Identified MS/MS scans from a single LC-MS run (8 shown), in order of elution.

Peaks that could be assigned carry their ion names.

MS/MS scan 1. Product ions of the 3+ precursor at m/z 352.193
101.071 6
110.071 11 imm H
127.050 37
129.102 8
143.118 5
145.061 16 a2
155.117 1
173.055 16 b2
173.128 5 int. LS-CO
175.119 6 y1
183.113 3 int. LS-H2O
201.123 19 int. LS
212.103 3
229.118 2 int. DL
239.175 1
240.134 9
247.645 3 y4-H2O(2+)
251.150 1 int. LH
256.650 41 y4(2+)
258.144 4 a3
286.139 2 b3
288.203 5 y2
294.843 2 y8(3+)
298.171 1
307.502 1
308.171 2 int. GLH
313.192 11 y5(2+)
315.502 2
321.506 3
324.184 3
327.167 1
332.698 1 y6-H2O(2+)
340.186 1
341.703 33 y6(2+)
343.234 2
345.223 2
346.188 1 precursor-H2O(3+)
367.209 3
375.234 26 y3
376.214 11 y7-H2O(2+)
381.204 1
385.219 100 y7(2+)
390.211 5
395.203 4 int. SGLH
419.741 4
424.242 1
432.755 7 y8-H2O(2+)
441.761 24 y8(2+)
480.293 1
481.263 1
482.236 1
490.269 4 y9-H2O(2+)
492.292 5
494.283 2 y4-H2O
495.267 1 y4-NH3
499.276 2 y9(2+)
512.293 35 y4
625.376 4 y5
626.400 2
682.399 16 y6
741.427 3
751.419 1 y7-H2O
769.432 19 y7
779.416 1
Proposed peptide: GDLSGLHSLR
Match confidence: 99%
Next best: n/a
PTMs: none | Calculated mass: 1053.5567 Da

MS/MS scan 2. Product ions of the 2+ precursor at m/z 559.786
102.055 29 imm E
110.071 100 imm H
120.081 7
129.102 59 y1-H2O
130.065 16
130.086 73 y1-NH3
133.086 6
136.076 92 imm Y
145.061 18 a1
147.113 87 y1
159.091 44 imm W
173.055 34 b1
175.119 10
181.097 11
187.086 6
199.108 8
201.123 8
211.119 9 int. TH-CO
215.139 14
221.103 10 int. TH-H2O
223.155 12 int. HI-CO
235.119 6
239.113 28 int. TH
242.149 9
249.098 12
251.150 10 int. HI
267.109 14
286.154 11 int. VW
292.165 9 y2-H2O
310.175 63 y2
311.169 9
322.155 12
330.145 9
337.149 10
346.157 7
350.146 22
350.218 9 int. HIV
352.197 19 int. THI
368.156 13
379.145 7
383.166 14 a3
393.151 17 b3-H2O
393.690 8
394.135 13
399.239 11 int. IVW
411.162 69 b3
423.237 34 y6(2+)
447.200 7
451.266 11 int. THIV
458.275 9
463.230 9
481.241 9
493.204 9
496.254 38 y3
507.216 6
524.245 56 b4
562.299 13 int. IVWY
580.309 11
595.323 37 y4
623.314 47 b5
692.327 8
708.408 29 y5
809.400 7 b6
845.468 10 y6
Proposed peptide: (carb)-ETHIVWYK
Match confidence: 99%
Next best: n/a
PTMs: carbamylation on the N-terminus | Calculated mass: 1117.5556 Da

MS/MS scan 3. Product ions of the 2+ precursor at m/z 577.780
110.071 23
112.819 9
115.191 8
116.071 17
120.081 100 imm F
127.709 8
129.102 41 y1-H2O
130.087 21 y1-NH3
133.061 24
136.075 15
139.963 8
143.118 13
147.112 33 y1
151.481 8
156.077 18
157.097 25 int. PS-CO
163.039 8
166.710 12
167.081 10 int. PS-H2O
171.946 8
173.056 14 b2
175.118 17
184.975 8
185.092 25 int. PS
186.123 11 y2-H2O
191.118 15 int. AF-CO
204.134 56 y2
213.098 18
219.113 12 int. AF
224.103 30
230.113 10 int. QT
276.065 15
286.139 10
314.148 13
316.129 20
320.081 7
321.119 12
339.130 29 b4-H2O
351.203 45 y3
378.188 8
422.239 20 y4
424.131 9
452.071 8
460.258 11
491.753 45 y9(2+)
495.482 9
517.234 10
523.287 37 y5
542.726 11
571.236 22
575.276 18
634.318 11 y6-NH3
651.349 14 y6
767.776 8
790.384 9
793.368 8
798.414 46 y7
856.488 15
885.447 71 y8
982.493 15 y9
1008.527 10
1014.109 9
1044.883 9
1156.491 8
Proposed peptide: N(deam)GPSFQTAFGK
Match confidence: 99%
Next best: n/a
PTMs: deamidation on N1 | Calculated mass: 1153.5404 Da

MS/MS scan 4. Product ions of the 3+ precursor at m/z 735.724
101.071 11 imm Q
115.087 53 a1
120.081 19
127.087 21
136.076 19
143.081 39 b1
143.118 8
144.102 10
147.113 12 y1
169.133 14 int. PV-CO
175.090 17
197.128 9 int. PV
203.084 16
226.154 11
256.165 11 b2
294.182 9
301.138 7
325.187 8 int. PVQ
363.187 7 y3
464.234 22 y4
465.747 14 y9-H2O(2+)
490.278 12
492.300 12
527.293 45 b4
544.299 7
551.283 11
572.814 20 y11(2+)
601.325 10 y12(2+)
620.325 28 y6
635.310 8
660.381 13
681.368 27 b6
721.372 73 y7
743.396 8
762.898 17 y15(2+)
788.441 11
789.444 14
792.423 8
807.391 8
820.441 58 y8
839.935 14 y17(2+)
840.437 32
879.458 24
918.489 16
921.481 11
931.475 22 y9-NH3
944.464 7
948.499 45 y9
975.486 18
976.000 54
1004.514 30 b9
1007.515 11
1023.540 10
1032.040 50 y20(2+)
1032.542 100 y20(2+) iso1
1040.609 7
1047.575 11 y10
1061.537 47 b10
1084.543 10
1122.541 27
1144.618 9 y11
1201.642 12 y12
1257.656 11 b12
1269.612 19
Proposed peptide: (carb)-VLDRPGPPEGPVQVTGVTSEK
Match confidence: 99%
Next best: n/a
PTMs: carbamylation on the N-terminus | Calculated mass: 2204.1437 Da

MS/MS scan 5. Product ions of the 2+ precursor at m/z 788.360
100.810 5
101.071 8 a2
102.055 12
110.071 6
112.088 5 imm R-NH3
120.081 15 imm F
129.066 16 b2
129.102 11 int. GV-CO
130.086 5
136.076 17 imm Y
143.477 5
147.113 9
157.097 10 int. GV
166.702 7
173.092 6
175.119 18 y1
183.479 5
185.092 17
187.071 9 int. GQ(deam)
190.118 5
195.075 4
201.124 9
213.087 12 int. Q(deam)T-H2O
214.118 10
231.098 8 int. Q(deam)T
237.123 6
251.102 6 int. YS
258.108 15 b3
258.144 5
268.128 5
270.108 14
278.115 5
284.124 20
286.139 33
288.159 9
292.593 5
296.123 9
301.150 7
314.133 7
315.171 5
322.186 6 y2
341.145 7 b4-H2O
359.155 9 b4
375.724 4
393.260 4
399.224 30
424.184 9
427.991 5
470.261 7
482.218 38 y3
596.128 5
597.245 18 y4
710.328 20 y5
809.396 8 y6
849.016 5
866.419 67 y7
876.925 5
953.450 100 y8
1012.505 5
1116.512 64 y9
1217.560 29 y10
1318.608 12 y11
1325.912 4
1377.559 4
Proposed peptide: AGQ(deam)TTYSGVIDC(cam)FR
Match confidence: 99%
Next best: n/a
PTMs: deamidation on Q3 and carbamidomethylation on C12 | Calculated mass: 1574.7035 Da

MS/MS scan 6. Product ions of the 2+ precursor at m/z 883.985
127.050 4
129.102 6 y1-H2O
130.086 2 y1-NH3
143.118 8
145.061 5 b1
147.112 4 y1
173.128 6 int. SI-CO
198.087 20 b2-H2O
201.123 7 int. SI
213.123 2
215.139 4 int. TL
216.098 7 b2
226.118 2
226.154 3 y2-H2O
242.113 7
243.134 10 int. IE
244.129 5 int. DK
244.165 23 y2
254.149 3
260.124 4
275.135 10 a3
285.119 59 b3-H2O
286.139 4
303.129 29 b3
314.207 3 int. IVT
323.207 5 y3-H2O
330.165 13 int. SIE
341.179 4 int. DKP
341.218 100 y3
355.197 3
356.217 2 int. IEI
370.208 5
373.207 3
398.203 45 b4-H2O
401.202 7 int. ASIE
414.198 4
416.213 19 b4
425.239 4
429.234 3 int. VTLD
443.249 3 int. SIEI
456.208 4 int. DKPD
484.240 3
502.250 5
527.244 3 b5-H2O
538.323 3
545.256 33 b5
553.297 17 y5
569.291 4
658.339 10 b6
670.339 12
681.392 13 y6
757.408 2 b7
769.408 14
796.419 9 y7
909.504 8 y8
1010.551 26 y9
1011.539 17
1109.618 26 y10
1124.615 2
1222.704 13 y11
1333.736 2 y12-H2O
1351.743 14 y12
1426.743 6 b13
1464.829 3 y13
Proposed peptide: (carb)-TASIEIVTLDKPDPPK
Match confidence: 99%
Next best: n/a
PTMs: carbamylation on the N-terminus | Calculated mass: 1765.9462 Da

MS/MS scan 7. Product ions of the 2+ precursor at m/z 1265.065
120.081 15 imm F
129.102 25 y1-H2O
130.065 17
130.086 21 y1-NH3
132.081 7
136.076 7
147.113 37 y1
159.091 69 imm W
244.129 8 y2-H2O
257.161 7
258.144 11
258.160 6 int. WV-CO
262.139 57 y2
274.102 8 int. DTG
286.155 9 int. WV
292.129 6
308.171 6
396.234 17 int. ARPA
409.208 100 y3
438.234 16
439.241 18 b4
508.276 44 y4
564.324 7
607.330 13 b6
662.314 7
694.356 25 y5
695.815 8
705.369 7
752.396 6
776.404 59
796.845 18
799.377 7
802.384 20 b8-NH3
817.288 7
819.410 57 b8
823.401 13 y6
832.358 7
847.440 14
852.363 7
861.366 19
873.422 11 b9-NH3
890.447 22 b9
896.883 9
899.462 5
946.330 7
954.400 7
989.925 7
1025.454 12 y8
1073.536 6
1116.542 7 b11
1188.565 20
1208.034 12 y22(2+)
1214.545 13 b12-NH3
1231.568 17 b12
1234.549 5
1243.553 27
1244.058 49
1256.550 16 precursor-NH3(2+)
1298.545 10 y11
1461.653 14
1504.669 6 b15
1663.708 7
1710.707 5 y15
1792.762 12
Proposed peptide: (carb)-APARPAPDAPEDTGDSDEWVFDK
Match confidence: 99%
Next best: n/a
PTMs: carbamylation on the N-terminus | Calculated mass: 2528.1092 Da

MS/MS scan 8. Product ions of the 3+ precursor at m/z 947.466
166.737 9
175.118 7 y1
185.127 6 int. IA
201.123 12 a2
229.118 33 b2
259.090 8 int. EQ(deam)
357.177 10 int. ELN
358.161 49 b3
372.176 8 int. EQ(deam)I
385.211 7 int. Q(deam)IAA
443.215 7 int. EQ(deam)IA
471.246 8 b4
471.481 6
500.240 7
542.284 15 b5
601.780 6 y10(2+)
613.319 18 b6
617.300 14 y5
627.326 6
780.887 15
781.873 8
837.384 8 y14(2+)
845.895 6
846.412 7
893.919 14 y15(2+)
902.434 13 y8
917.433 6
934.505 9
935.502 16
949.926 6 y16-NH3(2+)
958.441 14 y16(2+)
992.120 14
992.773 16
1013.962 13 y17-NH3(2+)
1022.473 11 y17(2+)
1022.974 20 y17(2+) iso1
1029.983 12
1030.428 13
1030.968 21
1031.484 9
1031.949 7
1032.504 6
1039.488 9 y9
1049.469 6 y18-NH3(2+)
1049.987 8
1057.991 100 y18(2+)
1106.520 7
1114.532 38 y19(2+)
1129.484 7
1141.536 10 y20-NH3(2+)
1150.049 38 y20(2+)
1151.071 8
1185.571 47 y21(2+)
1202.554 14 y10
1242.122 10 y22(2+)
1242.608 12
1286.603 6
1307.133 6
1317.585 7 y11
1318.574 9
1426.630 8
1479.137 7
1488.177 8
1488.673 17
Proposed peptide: VEQ(deam)IAAIAQELNELDYHDAVNVNDR
Match confidence: 99%
Next best: n/a
PTMs: deamidation on Q3 | Calculated mass: 2839.3624 Da

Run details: The sample is from Homo sapiens. Experimental condition: clinical group: histologically normal; time: adult; material: heart; extract: basic reversed-phase peptide fractionation; method: basic reversed-phase fractionation, LTQ Orbitrap Velos; fraction: 05. The peptides come from proteins digested with trypsin. Fragmentation mode: HCD.